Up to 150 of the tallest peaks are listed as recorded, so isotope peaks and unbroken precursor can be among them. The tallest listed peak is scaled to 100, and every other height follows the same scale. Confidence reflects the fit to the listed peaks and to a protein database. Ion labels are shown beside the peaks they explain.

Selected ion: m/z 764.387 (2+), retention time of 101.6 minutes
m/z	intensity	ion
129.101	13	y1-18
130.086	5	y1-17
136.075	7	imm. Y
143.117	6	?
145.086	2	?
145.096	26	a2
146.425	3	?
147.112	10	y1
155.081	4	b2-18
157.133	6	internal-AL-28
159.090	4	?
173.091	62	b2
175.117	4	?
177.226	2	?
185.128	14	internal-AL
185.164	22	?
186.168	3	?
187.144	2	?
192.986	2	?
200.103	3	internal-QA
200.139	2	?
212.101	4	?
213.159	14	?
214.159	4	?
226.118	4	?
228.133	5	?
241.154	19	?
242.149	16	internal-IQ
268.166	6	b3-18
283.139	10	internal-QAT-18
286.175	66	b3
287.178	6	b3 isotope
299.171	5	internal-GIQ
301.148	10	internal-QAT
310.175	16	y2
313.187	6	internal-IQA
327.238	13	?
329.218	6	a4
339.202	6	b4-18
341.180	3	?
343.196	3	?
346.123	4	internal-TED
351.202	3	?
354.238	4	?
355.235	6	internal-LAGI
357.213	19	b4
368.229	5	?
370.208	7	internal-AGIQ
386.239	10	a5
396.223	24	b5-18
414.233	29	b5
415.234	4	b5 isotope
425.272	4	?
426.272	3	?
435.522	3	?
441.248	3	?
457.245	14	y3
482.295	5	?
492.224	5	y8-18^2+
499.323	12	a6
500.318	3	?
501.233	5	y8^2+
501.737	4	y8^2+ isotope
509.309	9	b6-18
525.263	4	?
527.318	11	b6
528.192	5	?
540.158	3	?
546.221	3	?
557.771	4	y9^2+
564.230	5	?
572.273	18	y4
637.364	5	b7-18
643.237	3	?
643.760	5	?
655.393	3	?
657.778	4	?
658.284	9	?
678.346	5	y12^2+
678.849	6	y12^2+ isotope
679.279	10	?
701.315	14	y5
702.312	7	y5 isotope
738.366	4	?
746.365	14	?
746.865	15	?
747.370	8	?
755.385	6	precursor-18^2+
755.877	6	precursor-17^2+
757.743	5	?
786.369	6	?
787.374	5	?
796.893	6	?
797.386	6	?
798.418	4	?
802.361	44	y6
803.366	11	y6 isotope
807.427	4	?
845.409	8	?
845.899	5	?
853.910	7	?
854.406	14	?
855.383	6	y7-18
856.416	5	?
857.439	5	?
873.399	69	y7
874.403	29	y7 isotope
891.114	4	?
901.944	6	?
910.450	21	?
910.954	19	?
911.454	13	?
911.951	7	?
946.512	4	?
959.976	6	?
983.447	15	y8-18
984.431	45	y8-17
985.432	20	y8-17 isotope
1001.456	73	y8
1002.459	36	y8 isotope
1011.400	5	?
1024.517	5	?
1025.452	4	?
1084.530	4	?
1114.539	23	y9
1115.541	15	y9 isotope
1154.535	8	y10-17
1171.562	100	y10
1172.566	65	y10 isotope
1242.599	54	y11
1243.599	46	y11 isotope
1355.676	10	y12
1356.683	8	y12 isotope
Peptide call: TALAGIQATEDFYK
Assignment confidence: 0.99
Formula: C69H106N16O23
Monoisotopic mass: 1526.7617 Da
Explained intensity: 74%
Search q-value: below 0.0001
Order not shown by the fragments: T1-A2

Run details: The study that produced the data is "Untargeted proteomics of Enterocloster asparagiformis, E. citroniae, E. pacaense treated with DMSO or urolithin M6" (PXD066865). The sample: material: cell lysate; treatment: vehicle (DMSO); time: 4 h. The sample was digested using trypsin. Data acquired on Orbitrap Fusion.